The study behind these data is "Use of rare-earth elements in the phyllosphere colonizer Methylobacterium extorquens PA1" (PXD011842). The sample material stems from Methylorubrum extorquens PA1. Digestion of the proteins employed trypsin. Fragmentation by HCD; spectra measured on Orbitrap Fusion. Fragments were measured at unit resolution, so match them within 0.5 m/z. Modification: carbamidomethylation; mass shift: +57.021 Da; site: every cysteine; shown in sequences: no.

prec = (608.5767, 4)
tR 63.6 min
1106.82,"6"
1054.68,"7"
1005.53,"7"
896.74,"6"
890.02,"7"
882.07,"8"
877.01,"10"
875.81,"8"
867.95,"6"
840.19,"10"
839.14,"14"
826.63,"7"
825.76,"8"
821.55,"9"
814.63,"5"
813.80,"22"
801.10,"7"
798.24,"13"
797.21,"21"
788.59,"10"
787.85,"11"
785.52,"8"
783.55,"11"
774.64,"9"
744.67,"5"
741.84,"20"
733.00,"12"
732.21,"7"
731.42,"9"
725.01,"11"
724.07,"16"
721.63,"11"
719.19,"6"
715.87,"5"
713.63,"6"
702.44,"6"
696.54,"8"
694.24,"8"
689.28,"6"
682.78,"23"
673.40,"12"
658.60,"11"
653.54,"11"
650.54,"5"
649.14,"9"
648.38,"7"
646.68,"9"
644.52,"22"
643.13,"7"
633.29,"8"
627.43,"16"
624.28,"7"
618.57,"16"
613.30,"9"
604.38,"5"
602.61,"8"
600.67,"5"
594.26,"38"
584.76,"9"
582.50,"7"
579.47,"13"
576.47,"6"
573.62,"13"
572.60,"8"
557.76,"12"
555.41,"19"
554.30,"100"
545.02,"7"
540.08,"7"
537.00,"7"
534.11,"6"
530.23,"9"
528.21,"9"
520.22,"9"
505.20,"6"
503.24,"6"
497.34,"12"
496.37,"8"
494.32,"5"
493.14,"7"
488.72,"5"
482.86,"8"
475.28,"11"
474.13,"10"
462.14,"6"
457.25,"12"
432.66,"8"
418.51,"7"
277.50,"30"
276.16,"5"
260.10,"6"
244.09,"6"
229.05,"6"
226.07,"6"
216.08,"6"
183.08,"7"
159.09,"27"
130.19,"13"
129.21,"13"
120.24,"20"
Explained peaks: {"554.30": "y5", "277.50": "y5++", "159.09": "immonium W", "682.78": "b12++", "797.21": "b14++", "555.41": "y5 M+1", "618.57": "b11++", "724.07": "b13-H2O++", "733.00": "b13++", "497.34": "b9++", "457.25": "y4", "673.40": "b12-H2O++", "653.54": "y6", "785.52": "b7", "890.02": "b15++", "1106.82": "b10"}
Peptide: TLRETALHAIEQTQWVPPQGR (0.99)
Molecular formula: C107H171N33O32
Theoretical neutral mass: 2430.2768 Da
Matched intensity: 30%
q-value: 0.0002
From protein: Isoleucine--tRNA ligase (ileS, B7L2F7)
Location: 473-493
Precursor neutral mass: 2430.278 Da